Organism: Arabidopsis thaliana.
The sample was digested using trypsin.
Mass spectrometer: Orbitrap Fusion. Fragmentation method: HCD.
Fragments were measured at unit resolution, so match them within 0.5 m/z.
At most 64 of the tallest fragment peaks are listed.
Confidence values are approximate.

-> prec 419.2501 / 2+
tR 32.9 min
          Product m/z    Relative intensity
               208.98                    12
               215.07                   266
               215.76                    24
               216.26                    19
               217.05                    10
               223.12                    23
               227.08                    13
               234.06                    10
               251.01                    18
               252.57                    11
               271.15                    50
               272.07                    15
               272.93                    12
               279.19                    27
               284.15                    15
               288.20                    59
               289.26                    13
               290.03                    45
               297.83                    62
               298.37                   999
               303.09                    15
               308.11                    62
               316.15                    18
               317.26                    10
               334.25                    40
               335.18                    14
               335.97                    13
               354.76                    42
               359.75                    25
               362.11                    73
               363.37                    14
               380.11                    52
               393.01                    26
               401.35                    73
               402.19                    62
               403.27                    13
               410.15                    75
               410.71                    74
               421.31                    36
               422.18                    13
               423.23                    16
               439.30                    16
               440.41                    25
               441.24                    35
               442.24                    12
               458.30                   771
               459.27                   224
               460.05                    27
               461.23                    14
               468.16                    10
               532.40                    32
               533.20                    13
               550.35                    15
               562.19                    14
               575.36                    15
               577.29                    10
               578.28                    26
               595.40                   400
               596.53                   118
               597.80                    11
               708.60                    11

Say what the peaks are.
298.37 (y5++), 458.30 (y4), 595.40 (y5), 215.07 (a2), 459.27 (y4 M+1), 596.53 (y5 M+1), 362.11 (b3-H2O), 401.35 (y3), 288.20 (y2), 380.11 (b3), 271.15 (y2-NH3), 354.76 (y6++), 441.24 (y4-NH3), 578.28 (y5-NH3), 442.24 (y4-NH3 M+1)

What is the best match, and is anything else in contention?
EIHGLLR, very strong

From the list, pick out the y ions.
y2, y3, y4, y5 and y6.

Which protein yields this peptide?
Pyrophosphate--fructose 6-phosphate 1-phosphotransferase subunit alpha 1 (PFP-ALPHA1, Q9SYP2), residues 341 to 347 (shared; other genes: 1).